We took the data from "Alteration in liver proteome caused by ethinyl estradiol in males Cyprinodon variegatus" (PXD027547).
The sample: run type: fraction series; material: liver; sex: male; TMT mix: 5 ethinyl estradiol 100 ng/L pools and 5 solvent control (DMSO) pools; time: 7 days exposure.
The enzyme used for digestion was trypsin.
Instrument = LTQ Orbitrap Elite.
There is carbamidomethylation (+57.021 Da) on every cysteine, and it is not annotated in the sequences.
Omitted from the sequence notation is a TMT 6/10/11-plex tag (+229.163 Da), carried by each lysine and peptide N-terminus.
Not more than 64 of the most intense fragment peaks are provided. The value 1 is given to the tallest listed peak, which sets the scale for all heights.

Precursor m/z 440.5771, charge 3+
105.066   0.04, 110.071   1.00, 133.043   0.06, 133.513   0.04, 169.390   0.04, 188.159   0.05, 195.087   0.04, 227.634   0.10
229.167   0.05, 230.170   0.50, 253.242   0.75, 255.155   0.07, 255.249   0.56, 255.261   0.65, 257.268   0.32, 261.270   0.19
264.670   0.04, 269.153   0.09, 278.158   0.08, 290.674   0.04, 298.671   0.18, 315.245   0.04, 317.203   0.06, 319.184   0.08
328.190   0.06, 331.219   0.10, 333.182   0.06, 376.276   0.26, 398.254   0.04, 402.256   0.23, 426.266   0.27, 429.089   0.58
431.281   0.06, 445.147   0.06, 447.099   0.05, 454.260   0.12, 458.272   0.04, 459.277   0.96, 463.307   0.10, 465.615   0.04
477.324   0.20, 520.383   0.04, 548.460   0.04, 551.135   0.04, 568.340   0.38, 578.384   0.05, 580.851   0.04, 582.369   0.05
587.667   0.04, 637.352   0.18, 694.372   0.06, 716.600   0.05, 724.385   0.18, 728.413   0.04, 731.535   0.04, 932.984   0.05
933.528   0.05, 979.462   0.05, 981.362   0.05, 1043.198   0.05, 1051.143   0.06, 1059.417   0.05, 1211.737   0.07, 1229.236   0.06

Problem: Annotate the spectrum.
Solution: 376.276: y1, 477.324: y2, 637.352: y3, 319.184: y3++, 724.385: y4, 331.219: b1, 402.256: b2, 459.277: b3, 298.671: b4++, 333.182: b5-H2O++, 431.281: a3, 110.071: Imm-H, 133.043: Imm-C(cam), 230.170: tag ion

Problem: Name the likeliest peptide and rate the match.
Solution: TAGHSCTK
Probability correct: 0.99

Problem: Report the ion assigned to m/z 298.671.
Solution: The signal at m/z 298.671 is annotated b4++: the first 4 residues (TAGH), charge 2+.

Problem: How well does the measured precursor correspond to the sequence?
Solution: m/z calculated: 440.5762. Resulting error: +1.9 ppm.

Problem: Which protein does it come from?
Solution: Fructose-bisphosphate aldolase (A0A3Q2EIU3), residues 236 to 243 (other genes whose proteins hold it: 1).